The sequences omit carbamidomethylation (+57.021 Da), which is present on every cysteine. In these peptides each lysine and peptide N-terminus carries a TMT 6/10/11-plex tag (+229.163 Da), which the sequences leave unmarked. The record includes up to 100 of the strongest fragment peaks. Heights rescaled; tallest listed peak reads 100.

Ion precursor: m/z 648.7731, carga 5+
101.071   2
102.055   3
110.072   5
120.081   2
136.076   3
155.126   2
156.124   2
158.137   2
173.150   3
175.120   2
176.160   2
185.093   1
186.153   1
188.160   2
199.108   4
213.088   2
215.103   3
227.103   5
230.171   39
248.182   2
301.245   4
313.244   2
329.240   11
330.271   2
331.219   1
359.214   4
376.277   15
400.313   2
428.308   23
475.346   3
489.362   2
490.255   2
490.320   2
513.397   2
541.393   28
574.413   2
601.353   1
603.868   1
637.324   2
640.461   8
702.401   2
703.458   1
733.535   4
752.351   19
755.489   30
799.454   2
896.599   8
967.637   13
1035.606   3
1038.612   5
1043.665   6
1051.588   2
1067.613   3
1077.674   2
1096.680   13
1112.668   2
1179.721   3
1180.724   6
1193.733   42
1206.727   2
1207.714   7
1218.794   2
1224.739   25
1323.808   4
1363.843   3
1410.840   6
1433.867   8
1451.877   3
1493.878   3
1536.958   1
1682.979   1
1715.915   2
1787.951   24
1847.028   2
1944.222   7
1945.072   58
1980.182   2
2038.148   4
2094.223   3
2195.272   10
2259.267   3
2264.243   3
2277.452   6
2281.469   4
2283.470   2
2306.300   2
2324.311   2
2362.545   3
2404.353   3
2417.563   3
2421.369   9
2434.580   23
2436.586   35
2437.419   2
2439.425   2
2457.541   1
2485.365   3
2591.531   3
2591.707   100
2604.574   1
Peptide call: VVIVDPETNKEM(ox)SVQEAYKK, probability 0.99
Formula: C133[13C]16H247N29[15N]4O43S
Monoisotopic mass: 3238.8294 Da
Mass error: -0.1 ppm
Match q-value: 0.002
Species: Homo sapiens
Residues whose order the peaks leave open: P6-E7, T8-E11
Fragment assignments: Imm-Q (101.071) | Imm-E (102.055) | Imm-Y (136.076) | whole tag (230.171) | a_1 (301.245) | b_1 (329.240) | y_1 (376.277) | a_2 (400.313) | b_2 (428.308) | a_3 (513.397) | b_3 (541.393) | internal NKE (601.353) | y_6-H2O(2+) (603.868) | b_4 (640.461) | internal ETNK (702.401) | y_2 (733.535) | b_5 (755.489) | internal PETNK (799.454) | y_3 (896.599) | y_4 (967.637) | y_5 (1096.680) | y_6-H2O (1206.727) | y_6-NH3 (1207.714) | y_6 (1224.739) | y_7 (1323.808) | y_8 (1410.840) | y_9-CH4SO (1493.878) | b_11 (1682.979) | y_11-CH4SO (1980.182) | y_12-CH4SO (2094.223) | y_13-CH4SO (2195.272) | y_13 (2259.267) | y_14-CH4SO (2324.311) | y_15-CH4SO (2421.369) | y_15 (2485.365)

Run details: Organism of origin: Homo sapiens. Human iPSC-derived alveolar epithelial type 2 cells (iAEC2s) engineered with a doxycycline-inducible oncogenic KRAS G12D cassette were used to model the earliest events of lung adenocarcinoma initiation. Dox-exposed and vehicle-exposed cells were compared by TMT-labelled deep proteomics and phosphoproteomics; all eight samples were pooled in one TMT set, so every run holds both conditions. The sample: strain: iPSC line with NKX2-1 GFP and SFTPC tdTomato reporters; material: iPSC-derived alveolar epithelial type 2 cells; genotype: doxycycline-inducible KRAS G12D in AAVS1; extract: whole proteome; tmt mix: doxycycline vs vehicle. Digestion: trypsin. The spectra were recorded on Q Exactive HF-X. Where isotope peaks gave a fragment's charge, it was converted to its singly charged m/z.